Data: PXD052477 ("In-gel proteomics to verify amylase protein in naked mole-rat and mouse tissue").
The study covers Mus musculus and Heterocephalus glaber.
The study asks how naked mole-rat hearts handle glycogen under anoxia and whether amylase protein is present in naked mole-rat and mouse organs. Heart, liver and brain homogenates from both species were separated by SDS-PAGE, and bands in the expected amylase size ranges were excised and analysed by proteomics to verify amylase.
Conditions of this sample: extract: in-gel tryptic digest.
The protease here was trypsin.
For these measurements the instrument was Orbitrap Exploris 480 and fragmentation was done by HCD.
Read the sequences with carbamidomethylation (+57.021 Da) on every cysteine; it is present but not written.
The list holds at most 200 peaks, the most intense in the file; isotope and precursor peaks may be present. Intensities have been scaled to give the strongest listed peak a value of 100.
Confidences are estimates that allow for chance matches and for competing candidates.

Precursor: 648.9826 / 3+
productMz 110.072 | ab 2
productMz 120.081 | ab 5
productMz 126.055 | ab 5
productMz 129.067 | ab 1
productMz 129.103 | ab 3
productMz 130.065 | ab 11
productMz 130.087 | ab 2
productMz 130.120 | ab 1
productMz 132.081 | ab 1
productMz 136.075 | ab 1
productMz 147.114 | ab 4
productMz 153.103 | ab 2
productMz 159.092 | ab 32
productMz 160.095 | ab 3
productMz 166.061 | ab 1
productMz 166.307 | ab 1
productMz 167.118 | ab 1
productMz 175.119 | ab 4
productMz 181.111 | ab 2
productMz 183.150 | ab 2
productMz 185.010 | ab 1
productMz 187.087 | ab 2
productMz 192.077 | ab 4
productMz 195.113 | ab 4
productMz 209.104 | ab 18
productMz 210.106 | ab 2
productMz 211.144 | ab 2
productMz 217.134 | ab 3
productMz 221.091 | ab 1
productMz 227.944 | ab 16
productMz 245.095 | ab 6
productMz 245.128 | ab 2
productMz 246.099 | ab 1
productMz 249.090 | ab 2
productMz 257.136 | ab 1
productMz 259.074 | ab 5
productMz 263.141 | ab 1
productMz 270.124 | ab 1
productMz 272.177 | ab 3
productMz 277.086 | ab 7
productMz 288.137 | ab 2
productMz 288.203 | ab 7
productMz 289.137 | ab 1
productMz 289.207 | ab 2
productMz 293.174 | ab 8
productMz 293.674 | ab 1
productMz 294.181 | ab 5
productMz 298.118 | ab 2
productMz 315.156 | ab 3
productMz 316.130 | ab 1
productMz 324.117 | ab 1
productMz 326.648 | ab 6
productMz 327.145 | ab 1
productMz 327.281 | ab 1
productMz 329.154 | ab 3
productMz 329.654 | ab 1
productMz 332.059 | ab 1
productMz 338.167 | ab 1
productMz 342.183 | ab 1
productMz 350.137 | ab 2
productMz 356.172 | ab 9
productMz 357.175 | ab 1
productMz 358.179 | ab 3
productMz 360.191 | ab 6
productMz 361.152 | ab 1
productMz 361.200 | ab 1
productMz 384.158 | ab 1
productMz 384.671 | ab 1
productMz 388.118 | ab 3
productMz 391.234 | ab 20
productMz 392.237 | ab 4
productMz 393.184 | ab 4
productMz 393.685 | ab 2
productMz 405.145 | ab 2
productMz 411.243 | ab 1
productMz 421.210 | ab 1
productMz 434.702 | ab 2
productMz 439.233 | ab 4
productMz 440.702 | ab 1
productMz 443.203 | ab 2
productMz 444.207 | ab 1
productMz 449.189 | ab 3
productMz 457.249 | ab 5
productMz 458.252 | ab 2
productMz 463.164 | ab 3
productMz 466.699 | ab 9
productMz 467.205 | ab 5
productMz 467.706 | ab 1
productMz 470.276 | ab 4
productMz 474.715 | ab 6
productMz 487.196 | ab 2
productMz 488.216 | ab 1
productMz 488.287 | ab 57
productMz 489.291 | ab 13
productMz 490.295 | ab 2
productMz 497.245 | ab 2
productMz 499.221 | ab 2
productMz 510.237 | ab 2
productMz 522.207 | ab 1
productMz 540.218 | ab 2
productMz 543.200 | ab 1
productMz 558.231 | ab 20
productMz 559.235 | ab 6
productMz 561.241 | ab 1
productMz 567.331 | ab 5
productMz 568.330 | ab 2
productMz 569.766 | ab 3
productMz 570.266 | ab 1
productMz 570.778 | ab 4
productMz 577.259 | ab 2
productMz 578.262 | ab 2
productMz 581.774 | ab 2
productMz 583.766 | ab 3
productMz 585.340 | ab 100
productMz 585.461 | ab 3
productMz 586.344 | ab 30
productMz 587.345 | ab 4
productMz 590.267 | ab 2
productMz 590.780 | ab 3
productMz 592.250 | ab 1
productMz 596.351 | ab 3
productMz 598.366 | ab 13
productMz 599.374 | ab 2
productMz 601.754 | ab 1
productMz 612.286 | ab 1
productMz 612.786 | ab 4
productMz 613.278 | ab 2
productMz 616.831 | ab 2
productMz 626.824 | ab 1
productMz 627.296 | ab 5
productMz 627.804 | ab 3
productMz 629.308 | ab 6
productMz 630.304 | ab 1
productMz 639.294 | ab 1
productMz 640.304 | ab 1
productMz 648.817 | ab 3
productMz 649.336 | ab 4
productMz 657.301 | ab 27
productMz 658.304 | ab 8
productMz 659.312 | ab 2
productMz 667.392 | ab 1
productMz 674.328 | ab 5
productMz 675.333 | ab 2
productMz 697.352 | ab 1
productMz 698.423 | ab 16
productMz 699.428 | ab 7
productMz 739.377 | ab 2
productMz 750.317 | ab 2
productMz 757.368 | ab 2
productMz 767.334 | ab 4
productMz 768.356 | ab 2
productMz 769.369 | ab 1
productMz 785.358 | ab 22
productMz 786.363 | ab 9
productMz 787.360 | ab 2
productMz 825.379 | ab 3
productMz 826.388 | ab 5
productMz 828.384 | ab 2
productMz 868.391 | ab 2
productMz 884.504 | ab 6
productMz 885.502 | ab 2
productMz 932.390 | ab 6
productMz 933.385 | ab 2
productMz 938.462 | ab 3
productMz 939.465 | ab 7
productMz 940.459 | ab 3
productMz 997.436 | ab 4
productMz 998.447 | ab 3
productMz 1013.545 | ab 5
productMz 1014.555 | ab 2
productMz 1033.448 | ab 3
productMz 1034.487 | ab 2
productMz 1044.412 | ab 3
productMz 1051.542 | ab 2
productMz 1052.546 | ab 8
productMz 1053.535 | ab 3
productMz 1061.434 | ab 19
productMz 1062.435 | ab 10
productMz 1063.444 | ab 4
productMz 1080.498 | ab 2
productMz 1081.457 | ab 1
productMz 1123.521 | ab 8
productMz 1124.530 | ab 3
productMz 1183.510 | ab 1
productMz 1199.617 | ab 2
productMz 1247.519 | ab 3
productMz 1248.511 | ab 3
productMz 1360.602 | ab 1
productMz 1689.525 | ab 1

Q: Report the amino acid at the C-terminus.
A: Residue: lysine (K).

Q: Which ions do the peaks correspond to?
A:
y1	147.114
y2	294.181
y3	391.234
y4	488.287
y5	585.340
y5²⁺	293.174
y6	698.423
y7	884.504
y8	1013.545
b2	209.104
b3	356.172
b4	443.203
b5	558.231
b6	657.301
b6²⁺	329.154
b7	785.358
b7²⁺	393.184
b8	932.390
b8²⁺	466.699
b9	1061.434
b10	1247.519
b11	1360.602
b14²⁺	826.388
y1-H2O	129.103
y1-NH3	130.087
y4-H2O	470.276
b5-H2O	540.218
b6-H2O	639.294
b7-NH3²⁺	384.671
b8-CH4SO	868.391
b9-CH4SO	997.436
b9-NH3	1044.412
b10-CH4SO	1183.510
a2	181.111
a6	629.308
a7	757.368
a9	1033.448
int. PP-CO	167.118
int. LP-CO	183.150
int. PP	195.113
int. LP	211.144
int. PF-CO	217.134
int. PF	245.128
int. M(ox)E-CO	249.090
int. M(ox)E-H2O	259.074
int. M(ox)E	277.086
int. EW-CO	288.137
int. EW-H2O	298.118
int. EW	316.130
int. PPF	342.183
int. FSD	350.137
int. QM(ox)E	405.145
int. PPPF	439.233
int. M(ox)EW	463.164
int. HFSD	487.196
imm H	110.072
imm F	120.081
imm W	159.092
imm W 13C	160.095
b2 13C	210.106
int. EW-CO 13C	289.137
y5²⁺ 13C	293.674
b6²⁺ 13C	329.654
b3 13C	357.175
y3 13C	392.237
b7²⁺ 13C	393.685
b4 13C	444.207
b8²⁺ 13C	467.205
b8²⁺ 13C2	467.706
y4 13C	489.291
y4 13C2	490.295
b5 13C	559.235
y5 13C	586.344
y5 13C2	587.345
b6 13C	658.304
b6 13C2	659.312
y6 13C	699.428
b7 13C	786.363
b7 13C2	787.360
y7 13C	885.502
b9-CH4SO 13C	998.447
y8 13C	1014.555
b9 13C	1062.435
b9 13C2	1063.444

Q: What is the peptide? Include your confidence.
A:
* AHFSDVQM(ox)EWLPPPFK | firm

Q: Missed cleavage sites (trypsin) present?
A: It has none.

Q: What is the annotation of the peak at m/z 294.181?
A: The peak at m/z 294.181 is assigned to y2, which represents the last 2 residues (FK), charge 1+.

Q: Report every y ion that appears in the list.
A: y1, y2, y3, y4, y5, y6, y7 and y8.